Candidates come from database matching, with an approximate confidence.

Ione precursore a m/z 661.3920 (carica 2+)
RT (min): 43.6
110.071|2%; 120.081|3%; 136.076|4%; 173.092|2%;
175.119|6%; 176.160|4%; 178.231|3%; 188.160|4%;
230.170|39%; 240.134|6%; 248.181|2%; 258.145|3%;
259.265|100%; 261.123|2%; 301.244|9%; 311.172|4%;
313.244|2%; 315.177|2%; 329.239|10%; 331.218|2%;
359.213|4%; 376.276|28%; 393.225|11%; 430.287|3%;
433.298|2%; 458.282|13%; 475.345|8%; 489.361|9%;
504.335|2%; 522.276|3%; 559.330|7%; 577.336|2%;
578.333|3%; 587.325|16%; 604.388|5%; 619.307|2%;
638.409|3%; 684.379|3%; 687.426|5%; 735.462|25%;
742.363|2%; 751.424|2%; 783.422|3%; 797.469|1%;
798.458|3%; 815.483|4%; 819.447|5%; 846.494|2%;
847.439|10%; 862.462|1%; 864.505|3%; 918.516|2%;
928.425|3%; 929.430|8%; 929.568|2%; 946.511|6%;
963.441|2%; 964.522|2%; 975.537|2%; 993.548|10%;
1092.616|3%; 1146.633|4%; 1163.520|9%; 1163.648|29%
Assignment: [TMT6plex]-VEEPYVK[TMT6plex]
Confidence: high
Mods: a TMT 6/10/11-plex tag on the N-terminus and a TMT 6/10/11-plex tag on K7; Calculated mass: 1320.7695 Da; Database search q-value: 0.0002; Protein's organism: Bacillus subtilis; Measured neutral mass: 1320.769 Da
Ion assignments: 136.076 = imm(Y); 230.170 = cleaved tag; 301.244 = a1; 329.239 = b1; 376.276 = y1; 430.287 = a2; 458.282 = b2; 475.345 = y2; 559.330 = a3; 587.325 = b3; 638.409 = y3; 684.379 = b4; 735.462 = y4; 819.447 = a5; 846.494 = y5-H2O; 847.439 = b5; 864.505 = y5; 918.516 = a6; 946.511 = b6; 975.537 = y6-H2O; 993.548 = y6

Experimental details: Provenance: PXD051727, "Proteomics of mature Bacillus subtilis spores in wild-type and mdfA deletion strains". The sample was sourced from Bacillus subtilis PY79. Sample details: strain: PY79; material: mature spores; extract: high pH reversed-phase peptide fraction; fraction: 2. Digest: trypsin. Spectrometer: Orbitrap Fusion.